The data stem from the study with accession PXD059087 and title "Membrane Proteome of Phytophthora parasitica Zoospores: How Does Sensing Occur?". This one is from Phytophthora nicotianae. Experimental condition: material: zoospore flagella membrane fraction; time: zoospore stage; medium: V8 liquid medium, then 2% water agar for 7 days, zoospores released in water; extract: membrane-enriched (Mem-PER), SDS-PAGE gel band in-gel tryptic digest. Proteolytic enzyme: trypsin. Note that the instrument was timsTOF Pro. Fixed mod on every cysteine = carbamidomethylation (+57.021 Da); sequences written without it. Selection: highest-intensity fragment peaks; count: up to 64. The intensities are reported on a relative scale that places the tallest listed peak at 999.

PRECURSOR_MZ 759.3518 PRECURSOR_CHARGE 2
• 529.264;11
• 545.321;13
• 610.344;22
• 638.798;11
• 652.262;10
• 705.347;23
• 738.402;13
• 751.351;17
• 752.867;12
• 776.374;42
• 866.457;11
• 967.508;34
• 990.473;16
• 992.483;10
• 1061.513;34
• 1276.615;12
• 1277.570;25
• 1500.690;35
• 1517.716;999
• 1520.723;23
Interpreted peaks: {"610.344": "y5", "652.262": "b5", "738.402": "y6", "866.457": "y7", "967.508": "y8", "1517.716": "precursor"}
Top hit: [Gln->pyro-Glu]-QEFYTQQHNLAR
Match probability: 90%
PTMs: cyclisation to pyroglutamate on the N-terminus
Formula: C67H96N20O21
Calculated monoisotopic mass: 1516.7059 Da
Error: -11.1 ppm
Explained intensity: 79%
Backbone bonds with an ion: 4 of 11
Stretches of unproven order: Q1-Y4, H8-R12